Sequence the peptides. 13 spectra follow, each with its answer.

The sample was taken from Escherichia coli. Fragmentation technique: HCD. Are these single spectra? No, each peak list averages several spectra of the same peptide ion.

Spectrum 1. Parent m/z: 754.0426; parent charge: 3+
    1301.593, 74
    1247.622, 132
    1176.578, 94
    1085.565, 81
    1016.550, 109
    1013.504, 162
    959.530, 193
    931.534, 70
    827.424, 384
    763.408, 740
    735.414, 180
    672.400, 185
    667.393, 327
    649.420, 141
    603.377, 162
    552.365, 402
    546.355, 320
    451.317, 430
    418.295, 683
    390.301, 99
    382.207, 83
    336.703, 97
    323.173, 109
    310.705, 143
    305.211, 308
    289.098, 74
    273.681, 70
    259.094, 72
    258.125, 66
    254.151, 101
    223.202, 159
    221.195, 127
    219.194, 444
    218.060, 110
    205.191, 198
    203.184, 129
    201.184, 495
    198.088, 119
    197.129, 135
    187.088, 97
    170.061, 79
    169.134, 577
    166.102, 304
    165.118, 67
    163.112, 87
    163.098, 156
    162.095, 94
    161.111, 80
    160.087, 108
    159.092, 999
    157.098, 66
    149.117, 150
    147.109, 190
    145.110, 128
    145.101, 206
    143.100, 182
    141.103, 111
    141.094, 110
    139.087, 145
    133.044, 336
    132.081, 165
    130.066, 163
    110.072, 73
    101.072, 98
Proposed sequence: (itraq8)-LQGC(cam)PVGC(cam)AWC(cam)DTK(itraq8)
Conf.: secure, 99%
Lower-ranked matches: n/a
Calculated mass: 2259.1060 Da
Matched intensity: 58%
Ions assigned: 159.092 [immonium W]; 763.408 [b4]; 418.295 [b1]; 169.134 [int(PV-28)]; 451.317 [y1]; 552.365 [y2]; 827.424 [y4]; 133.044 [immonium C(cam)]; 667.393 [y3]; 546.355 [b2]; 305.211 [whole tag]; 959.530 [b6]; 735.414 [a4]; 1013.504 [y5]; 603.377 [b3]; 197.129 [int(PV)]; 1247.622 [b9]; 218.060 [int(GC(cam))]; 1016.550 [b7]; 254.151 [int(PVG)]; 390.301 [a1]; 101.072 [immonium Q]; 1176.578 [b8]; 289.098 [int(GC(cam)A)]; 1301.593 [y8]; 931.534 [a6]; 157.098 [int(VG)]; 258.125 [int(AW)]

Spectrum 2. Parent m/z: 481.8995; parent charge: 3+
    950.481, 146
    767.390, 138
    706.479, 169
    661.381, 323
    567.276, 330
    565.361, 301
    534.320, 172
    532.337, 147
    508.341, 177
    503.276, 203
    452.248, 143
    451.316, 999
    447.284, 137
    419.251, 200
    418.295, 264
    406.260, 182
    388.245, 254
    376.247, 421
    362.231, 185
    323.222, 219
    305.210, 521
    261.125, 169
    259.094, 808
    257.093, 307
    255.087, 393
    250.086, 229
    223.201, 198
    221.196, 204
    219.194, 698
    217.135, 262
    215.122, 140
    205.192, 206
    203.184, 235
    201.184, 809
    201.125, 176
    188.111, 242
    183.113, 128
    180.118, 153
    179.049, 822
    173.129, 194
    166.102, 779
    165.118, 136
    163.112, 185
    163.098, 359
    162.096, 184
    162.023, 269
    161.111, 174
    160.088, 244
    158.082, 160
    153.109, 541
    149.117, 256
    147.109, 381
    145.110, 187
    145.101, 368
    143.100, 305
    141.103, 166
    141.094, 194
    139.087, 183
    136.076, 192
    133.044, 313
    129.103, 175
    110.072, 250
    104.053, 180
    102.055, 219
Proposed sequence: (itraq8)-TAGSSGANPFAC(cam)
Conf.: probable, 90%
Lower-ranked matches: n/a
Calculated mass: 1442.6767 Da
Matched intensity: 13%
Ions assigned: 179.049 [y1]; 305.210 [whole tag]; 133.044 [immonium C(cam)]; 250.086 [y2]; 406.260 [b1]; 534.320 [b3]; 950.481 [b8]

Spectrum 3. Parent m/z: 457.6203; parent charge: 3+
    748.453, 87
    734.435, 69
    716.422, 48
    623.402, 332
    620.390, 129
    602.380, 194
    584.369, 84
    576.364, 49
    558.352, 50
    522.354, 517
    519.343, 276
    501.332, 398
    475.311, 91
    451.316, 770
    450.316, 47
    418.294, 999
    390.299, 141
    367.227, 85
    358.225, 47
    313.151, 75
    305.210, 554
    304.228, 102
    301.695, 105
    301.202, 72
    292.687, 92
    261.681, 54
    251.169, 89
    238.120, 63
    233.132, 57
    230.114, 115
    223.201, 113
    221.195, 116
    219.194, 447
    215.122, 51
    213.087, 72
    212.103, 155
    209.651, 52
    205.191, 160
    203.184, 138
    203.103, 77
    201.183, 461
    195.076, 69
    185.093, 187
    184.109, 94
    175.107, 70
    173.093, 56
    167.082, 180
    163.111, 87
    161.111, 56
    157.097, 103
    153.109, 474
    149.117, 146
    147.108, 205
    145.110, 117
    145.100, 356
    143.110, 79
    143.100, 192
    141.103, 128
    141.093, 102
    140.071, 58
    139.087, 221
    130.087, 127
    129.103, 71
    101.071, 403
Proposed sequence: (itraq8)-ITTQTAK(itraq8)
Conf.: secure, 99%
Lower-ranked matches: n/a
Calculated mass: 1369.8390 Da
Matched intensity: 45%
Ions assigned: 418.294 [b1]; 451.316 [y1]; 305.210 [whole tag]; 522.354 [y2]; 101.071 [immonium Q]; 501.332 [b2-18]; 623.402 [y3]; 519.343 [b2]; 602.380 [b3-18]; 390.299 [a1]; 620.390 [b3]; 748.453 [b4]; 367.227 [y4-18^2+]; 734.435 [y4-17]; 261.681 [y2^2+]

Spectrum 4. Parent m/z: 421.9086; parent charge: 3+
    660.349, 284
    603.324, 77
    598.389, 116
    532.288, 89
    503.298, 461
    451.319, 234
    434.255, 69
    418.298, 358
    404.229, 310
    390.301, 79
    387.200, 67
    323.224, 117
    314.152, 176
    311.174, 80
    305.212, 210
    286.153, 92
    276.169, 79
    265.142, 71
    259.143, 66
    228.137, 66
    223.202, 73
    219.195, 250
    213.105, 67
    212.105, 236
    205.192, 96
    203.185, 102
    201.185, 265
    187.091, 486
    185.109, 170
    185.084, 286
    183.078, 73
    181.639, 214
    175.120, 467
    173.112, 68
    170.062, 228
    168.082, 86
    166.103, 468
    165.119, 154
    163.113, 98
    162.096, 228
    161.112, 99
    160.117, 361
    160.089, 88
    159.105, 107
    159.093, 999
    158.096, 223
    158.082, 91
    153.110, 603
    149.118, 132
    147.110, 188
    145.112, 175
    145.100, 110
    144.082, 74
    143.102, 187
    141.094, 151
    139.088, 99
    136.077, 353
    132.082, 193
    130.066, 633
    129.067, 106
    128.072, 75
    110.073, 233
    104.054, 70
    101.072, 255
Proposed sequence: (itraq8)-LWGAQTQR
Conf.: secure, 99%
Lower-ranked matches: n/a
Calculated mass: 1262.7038 Da
Matched intensity: 27%
Ions assigned: 159.093 [immonium W]; 175.120 [y1]; 418.298 [b1]; 404.229 [y3]; 660.349 [y6]; 101.072 [immonium Q]; 158.096 [y1-17]; 305.212 [whole tag]; 286.153 [y2-17]; 532.288 [y4]; 390.301 [a1]; 603.324 [y5]; 387.200 [y3-17]

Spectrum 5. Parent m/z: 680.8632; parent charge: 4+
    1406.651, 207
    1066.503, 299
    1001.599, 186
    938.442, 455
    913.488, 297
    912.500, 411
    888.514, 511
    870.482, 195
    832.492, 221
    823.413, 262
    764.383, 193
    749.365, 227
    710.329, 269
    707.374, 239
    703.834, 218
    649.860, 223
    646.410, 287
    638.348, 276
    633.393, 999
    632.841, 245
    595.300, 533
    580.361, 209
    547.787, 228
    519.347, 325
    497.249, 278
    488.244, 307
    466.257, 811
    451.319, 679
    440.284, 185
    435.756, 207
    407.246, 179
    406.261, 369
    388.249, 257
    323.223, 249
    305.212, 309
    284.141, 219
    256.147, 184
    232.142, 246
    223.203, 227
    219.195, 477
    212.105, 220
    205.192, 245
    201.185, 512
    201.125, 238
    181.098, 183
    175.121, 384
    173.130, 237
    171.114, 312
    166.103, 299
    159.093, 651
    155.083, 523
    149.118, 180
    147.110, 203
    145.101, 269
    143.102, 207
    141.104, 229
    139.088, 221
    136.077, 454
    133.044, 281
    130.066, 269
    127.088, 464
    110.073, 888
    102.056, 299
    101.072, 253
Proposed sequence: (itraq8)-TINPTGIISIGPWQDLDEPHGR
Conf.: secure, 99%
Lower-ranked matches: n/a
Calculated mass: 2719.4236 Da
Matched intensity: 41%
Ions assigned: 633.393 [b3]; 110.073 [immonium H]; 466.257 [y4]; 159.093 [immonium W]; 595.300 [y5]; 888.514 [b6]; 938.442 [y8]; 175.121 [y1]; 406.261 [b1]; 519.347 [b2]; 305.212 [whole tag]; 1066.503 [y9]; 102.056 [immonium E]; 710.329 [y6]; 823.413 [y7]; 101.072 [immonium Q]; 232.142 [y2]; 703.834 [y12^2+]; 1406.651 [y12]; 1001.599 [b7]

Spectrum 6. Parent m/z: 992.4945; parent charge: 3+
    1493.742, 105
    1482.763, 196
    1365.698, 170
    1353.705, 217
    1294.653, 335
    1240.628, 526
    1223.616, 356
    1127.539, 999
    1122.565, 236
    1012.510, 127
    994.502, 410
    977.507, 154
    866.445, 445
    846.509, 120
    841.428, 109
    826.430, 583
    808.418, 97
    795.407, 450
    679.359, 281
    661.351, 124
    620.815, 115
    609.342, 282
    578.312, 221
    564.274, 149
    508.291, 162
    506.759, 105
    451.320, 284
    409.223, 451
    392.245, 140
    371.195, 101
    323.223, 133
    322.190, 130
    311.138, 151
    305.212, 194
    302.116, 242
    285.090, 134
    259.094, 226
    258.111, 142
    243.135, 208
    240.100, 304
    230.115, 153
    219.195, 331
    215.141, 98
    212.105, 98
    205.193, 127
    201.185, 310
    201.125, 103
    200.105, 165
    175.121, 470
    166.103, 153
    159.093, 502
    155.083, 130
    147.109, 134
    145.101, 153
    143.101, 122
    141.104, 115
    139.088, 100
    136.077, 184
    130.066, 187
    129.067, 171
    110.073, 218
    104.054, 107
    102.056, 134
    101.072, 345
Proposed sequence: (itraq8)-SGETFWDLLEQAATQQAGETVSFR
Conf.: secure, 99%
Lower-ranked matches: n/a
Calculated mass: 2974.4615 Da
Matched intensity: 72%
Ions assigned: 1127.539 [b7]; 826.430 [b5]; 1240.628 [b8]; 159.093 [immonium W]; 175.121 [y1]; 409.223 [y3]; 795.407 [y7]; 866.445 [y8]; 994.502 [y9]; 1223.616 [y11]; 101.072 [immonium Q]; 1294.653 [y12]; 240.100 [int(EQ-18)]; 609.342 [y5]; 679.359 [b4]; 302.116 [int(WD)]; 1122.565 [y10]; 578.312 [b3]; 1353.705 [b9]; 243.135 [int(LE)]; 1482.763 [b10]; 305.212 [whole tag]; 129.067 [int(AG)]; 1365.698 [y13]; 200.105 [int(QA)]; 508.291 [y4]; 230.115 [int(TQ)]; 258.111 [int(EQ)]; 392.245 [b1]; 102.056 [immonium E]; 322.190 [y2]; 1012.510 [b6]; 661.351 [b4-18]; 1493.742 [y14]; 201.125 [int(TV)]; 371.195 [int(LEQ)]; 215.141 [int(LE-28)]; 212.105 [int(TQ-18)]; 808.418 [b5-18]

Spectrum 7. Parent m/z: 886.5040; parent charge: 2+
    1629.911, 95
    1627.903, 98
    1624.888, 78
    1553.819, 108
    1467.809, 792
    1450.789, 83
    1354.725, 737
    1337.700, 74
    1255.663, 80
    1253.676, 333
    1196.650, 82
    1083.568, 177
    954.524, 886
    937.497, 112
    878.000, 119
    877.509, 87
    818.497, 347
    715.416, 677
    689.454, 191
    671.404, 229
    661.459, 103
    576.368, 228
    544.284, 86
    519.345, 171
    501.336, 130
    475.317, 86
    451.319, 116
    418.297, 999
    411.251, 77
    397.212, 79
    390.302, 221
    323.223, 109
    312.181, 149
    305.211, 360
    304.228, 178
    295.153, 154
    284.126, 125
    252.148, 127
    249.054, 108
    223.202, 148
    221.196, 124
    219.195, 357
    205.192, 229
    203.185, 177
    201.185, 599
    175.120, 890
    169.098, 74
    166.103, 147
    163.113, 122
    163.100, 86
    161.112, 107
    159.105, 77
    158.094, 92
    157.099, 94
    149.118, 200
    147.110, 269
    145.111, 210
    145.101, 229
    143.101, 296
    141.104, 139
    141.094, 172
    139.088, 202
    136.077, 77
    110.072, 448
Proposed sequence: (itraq8)-LTGLEPGELFVHR
Conf.: secure, 99%
Lower-ranked matches: n/a
Calculated mass: 1770.9935 Da
Matched intensity: 53%
Ions assigned: 418.297 [b1]; 175.120 [y1]; 954.524 [y8]; 1354.725 [y12]; 110.072 [immonium H]; 305.211 [whole tag]; 818.497 [b5]; 1253.676 [y11]; 671.404 [y5]; 576.368 [b3]; 390.302 [a1]; 689.454 [b4]; 1083.568 [y9]; 519.345 [b2]; 295.153 [y2-17]; 312.181 [y2]; 501.336 [b2-18]; 284.126 [int(EPG)]; 878.000 [p-17^2+]; 937.497 [y8-17]; 661.459 [a4]; 158.094 [y1-17]; 877.509 [p-18^2+]; 544.284 [int(PGELF)]; 1196.650 [y10]; 397.212 [int(GLEP)]; 411.251 [y3]; 1337.700 [y12-17]

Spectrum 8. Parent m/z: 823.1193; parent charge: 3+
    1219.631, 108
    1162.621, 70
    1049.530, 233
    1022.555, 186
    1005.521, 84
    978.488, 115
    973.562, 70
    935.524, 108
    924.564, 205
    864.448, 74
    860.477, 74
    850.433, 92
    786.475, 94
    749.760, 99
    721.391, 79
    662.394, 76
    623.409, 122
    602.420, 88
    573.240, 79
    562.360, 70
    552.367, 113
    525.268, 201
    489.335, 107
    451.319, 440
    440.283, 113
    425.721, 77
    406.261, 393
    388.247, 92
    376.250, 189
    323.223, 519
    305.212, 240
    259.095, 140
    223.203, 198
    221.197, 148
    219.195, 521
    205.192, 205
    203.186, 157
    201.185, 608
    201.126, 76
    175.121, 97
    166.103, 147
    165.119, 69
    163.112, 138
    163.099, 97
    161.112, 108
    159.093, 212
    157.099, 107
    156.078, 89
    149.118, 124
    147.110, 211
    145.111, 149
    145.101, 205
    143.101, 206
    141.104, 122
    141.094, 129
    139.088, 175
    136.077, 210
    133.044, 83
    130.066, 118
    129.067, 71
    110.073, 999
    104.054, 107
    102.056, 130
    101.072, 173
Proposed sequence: (itraq8)-TPSMEQAIGLLSGGNQQK(itraq8)
Conf.: secure, 99%
Lower-ranked matches: n/a
Calculated mass: 2466.3362 Da
Matched intensity: 23%
Ions assigned: 451.319 [y1]; 406.261 [b1]; 305.212 [whole tag]; 1049.530 [b7]; 1022.555 [y7]; 101.072 [immonium Q]; 102.056 [immonium E]; 978.488 [b6]; 1219.631 [b9]; 935.524 [y6]; 104.054 [immonium M]; 850.433 [b5]; 1005.521 [y7-17]; 721.391 [b4]; 1162.621 [b8]

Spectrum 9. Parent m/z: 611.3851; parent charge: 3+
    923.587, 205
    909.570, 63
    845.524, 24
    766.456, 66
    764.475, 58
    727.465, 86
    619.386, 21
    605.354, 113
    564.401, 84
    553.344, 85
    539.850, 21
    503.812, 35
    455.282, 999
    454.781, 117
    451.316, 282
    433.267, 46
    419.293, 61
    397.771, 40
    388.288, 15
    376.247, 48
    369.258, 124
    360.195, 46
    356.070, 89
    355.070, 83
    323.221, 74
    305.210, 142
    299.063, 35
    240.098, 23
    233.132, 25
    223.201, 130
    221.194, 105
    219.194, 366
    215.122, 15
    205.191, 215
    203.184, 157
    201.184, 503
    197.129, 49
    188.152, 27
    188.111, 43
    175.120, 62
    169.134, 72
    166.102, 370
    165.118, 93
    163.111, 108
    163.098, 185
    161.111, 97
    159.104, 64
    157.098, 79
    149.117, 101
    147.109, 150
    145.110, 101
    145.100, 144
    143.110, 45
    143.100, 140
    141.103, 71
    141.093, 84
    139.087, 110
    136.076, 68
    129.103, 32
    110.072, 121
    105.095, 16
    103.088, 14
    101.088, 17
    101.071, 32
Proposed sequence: (itraq8)-K(itraq8)GDPVYLK(itraq8)
Conf.: secure, 99%
Lower-ranked matches: n/a
Calculated mass: 1831.1335 Da
Matched intensity: 32%
Ions assigned: 455.282 [b3^2+]; 451.316 [y1]; 923.587 [y5]; 305.210 [whole tag]; 369.258 [b1^2+]; 727.465 [y3]; 553.344 [b5^2+]; 564.401 [y2]; 136.076 [immonium Y]; 909.570 [b3]; 360.195 [int(PVY)]; 397.771 [b2^2+]; 503.812 [b4^2+]

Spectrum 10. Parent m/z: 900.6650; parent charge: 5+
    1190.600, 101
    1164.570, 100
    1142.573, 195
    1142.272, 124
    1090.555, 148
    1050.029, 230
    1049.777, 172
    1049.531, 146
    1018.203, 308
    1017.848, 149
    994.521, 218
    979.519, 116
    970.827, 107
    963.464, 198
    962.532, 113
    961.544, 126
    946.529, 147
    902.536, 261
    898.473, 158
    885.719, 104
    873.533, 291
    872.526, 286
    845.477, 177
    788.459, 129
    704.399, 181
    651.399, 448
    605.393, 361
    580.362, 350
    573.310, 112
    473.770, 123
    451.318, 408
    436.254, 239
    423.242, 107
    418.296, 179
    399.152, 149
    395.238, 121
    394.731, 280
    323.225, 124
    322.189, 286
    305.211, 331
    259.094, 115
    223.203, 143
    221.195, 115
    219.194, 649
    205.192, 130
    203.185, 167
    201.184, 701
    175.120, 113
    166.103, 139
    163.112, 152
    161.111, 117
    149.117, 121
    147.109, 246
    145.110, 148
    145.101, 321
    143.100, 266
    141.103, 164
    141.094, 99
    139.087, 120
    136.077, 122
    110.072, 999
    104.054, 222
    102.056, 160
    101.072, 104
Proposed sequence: (itraq8)-MHQFDK(itraq8)VEMVQIVRPEDSMAALEEMTGHAEK(itraq8)
Conf.: probable, 90%
Lower-ranked matches: n/a
Calculated mass: 4498.2885 Da
Matched intensity: 35%
Ions assigned: 110.072 [immonium H]; 651.399 [y3]; 451.318 [y1]; 580.362 [y2]; 305.211 [whole tag]; 394.731 [y4^2+]; 436.254 [b1]; 104.054 [immonium M]; 963.464 [b5]; 845.477 [y5]; 102.056 [immonium E]; 1017.848 [b21^3+]; 946.529 [y6]; 788.459 [y4]; 473.770 [y6^2+]; 395.238 [y4^2+ isotope]; 573.310 [b2]; 423.242 [y5^2+]; 101.072 [immonium Q]

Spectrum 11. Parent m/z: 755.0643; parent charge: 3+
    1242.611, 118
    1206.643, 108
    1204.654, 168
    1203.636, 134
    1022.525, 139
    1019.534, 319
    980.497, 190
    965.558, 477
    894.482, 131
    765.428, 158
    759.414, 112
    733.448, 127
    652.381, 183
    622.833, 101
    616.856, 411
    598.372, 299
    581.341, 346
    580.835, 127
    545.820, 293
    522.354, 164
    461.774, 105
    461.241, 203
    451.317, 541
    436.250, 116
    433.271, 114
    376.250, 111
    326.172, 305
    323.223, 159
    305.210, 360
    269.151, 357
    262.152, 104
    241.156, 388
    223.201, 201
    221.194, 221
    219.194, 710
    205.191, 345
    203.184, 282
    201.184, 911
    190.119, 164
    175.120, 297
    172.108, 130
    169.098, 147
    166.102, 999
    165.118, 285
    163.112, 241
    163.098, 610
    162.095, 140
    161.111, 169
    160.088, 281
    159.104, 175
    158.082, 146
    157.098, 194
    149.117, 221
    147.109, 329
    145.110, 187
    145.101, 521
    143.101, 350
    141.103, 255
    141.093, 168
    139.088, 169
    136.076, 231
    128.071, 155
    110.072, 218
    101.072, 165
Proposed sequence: (itraq8)-SK(itraq8)EMC(cam)PYQTLNQR
Conf.: probable, 90%
Lower-ranked matches: n/a
Calculated mass: 2262.1710 Da
Matched intensity: 10%
Ions assigned: 305.210 [whole tag]; 1019.534 [y8]; 175.120 [y1]; 136.076 [immonium Y]; 101.072 [immonium Q]; 759.414 [y6]; 622.833 [b5^2+]

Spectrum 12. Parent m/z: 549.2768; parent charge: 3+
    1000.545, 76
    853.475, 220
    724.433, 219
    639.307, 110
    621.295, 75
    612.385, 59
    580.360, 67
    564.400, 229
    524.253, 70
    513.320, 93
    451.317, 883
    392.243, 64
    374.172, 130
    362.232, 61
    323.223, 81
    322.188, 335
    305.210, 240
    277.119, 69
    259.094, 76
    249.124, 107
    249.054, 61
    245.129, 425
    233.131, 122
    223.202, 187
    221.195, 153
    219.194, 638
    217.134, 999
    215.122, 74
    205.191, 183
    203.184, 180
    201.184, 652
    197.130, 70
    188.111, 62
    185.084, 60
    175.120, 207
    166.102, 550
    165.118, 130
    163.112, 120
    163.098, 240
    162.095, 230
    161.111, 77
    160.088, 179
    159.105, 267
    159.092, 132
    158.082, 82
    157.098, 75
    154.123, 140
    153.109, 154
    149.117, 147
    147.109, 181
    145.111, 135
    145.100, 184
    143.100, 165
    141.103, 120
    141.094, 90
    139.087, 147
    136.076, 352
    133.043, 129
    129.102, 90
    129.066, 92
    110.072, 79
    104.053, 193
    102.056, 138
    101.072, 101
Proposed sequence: (itraq8)-SC(cam)SLEQISDFR
Conf.: probable, 90%
Lower-ranked matches: n/a
Calculated mass: 1644.8084 Da
Matched intensity: 12%
Ions assigned: 322.188 [y2]; 305.210 [whole tag]; 175.120 [y1]; 102.056 [immonium E]; 133.043 [immonium C(cam)]; 639.307 [b3]; 101.072 [immonium Q]; 621.295 [b3-18]; 524.253 [y4]; 392.243 [b1]

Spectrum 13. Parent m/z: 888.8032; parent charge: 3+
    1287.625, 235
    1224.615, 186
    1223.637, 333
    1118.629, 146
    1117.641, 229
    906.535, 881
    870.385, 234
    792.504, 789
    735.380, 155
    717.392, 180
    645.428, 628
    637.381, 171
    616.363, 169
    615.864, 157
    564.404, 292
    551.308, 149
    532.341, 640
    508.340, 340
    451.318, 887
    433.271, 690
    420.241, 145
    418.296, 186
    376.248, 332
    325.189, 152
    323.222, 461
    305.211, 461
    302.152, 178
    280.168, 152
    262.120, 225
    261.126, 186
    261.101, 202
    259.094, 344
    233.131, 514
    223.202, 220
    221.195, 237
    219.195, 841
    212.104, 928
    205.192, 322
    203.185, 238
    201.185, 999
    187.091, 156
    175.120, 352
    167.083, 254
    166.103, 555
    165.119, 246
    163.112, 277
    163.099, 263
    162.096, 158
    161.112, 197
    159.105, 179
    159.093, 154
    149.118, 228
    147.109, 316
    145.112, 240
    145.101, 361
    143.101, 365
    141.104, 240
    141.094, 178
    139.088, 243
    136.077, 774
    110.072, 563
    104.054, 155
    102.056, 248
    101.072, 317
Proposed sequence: (itraq8)-QVIFNPNLFPYENM(ox)EGK(itraq8)
Conf.: secure, 99%
Lower-ranked matches: n/a
Calculated mass: 2663.3879 Da
Matched intensity: 37%
Ions assigned: 451.318 [y1]; 906.535 [b5]; 792.504 [b4]; 136.077 [immonium Y]; 433.271 [b1]; 532.341 [b2]; 645.428 [b3]; 305.211 [whole tag]; 508.340 [y2]; 1223.637 [y8-64]; 101.072 [immonium Q]; 102.056 [immonium E]; 1287.625 [y8]; 1117.641 [b7]; 637.381 [y3]; 104.054 [immonium M]; 325.189 [int(PNL)]; 1118.629 [b7 isotope]